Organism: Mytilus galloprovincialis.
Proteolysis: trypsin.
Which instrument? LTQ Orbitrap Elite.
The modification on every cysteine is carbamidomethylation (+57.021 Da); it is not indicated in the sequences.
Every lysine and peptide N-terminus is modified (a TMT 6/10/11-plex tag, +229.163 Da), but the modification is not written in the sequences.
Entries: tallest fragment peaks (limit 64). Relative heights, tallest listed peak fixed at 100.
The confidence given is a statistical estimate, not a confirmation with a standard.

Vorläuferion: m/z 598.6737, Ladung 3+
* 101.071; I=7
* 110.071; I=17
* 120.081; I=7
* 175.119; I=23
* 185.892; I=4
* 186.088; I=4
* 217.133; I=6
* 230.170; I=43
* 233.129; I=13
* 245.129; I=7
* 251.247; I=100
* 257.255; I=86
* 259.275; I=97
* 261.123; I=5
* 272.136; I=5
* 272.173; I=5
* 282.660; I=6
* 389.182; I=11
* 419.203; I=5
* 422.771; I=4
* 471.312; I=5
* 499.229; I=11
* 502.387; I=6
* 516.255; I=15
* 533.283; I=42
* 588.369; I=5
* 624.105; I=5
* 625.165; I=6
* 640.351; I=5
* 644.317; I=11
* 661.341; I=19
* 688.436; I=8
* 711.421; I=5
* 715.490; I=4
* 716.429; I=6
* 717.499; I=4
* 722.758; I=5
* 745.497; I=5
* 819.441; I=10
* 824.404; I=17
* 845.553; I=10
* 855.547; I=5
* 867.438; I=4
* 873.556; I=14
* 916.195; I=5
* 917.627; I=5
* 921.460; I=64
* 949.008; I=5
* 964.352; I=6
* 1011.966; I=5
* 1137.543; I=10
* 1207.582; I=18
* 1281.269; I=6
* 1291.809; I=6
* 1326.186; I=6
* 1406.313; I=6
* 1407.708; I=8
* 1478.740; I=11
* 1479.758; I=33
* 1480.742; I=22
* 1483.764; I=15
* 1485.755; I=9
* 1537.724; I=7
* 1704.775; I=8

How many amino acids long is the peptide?
11 residues long.

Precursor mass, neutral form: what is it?
From (m/z − 1.00728) × 3 we get 1792.999 Da.

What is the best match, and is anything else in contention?
KASQPYQPFNR - 0.99

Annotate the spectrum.
101.071 Imm-Q
120.081 Imm-F
175.119 y1
230.170 whole tag
272.136 y2-NH3
389.182 internal QPY
419.203 y3-NH3
516.255 y4-NH3
533.283 y4
644.317 y5-NH3
661.341 y5
717.499 a3
745.497 b3
824.404 y6
855.547 b4-H2O
873.556 b4
921.460 y7
1207.582 y10

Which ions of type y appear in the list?
y1, y4, y5, y6, y7 and y10.

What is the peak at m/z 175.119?
You are looking at y1 at m/z 175.119, which corresponds to the last residue (R), charge 1+.

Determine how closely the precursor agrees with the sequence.
Using the theoretical m/z of 598.6736, one obtains an error of +0.2 ppm.